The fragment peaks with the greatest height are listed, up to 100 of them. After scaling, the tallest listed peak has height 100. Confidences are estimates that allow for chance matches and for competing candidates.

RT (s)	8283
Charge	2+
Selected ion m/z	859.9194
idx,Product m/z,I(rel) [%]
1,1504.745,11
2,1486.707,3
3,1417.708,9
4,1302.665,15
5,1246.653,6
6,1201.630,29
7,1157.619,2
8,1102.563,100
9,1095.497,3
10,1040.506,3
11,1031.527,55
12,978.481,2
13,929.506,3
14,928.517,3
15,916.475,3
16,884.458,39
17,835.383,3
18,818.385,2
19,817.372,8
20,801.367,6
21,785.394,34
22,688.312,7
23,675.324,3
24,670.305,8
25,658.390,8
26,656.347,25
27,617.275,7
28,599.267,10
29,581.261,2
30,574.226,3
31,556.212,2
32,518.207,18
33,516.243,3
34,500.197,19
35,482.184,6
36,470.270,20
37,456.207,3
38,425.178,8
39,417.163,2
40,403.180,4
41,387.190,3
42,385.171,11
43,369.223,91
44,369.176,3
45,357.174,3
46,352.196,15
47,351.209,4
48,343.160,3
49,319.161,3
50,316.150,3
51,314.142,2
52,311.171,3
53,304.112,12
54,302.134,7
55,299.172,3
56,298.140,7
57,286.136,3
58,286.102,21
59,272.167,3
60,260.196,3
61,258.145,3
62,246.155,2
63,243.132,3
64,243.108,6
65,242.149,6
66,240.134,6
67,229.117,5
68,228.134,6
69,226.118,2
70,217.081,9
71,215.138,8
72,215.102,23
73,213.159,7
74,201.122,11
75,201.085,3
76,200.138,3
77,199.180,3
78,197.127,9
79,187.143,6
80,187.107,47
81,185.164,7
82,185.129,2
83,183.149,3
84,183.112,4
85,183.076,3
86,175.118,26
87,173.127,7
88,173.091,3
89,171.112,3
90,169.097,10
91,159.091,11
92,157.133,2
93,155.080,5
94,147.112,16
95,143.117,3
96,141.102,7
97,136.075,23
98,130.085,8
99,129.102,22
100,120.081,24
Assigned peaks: 120.081 -> Imm-F; 143.117 -> int VA-CO; 159.091 -> Imm-W; 171.112 -> int VA; 173.127 -> int TV-CO; 175.118 -> y1; 183.112 -> int TV-H2O; 187.107 -> a2; 201.122 -> int TV; 215.102 -> b2; 217.081 -> int DT; 229.117 -> int VE; 272.167 -> y2; 286.102 -> int SDT-H2O; 298.140 -> int DTV-H2O; 302.134 -> b3; 304.112 -> int SDT; 316.150 -> int DTV; 352.196 -> y3-NH3; 369.223 -> y3; 403.180 -> int VSDT; 417.163 -> b4; 470.270 -> y4; 500.197 -> b5-H2O; 516.243 -> int VEWT; 518.207 -> b5; 599.267 -> b6-H2O; 617.275 -> b6; 656.347 -> y5; 670.305 -> b7-H2O; 688.312 -> b7; 785.394 -> y6; 817.372 -> b8-H2O; 835.383 -> b8; 884.458 -> y7; 1031.527 -> y8; 1102.563 -> y9; 1201.630 -> y10; 1417.708 -> y12; 1504.745 -> y13
Likeliest peptide: DVSDTVAFVEWTPPR, probability 0.99
Theoretical neutral mass: 1717.8312 Da; Precursor error: -4.0 ppm; Matched intensity: 70%; Bonds covered: 13 of 14; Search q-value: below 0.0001; Residues whose order the peaks leave open: D1-V2

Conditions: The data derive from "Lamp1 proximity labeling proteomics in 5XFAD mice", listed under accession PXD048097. Source species: Mus musculus. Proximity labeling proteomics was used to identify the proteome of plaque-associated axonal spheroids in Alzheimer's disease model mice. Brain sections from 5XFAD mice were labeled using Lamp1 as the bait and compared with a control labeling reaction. Experimental condition: treatment: proximity labeling with Lamp1 bait. The sample was digested using trypsin. The measurements used Q Exactive as the mass spectrometer and HCD for fragmentation.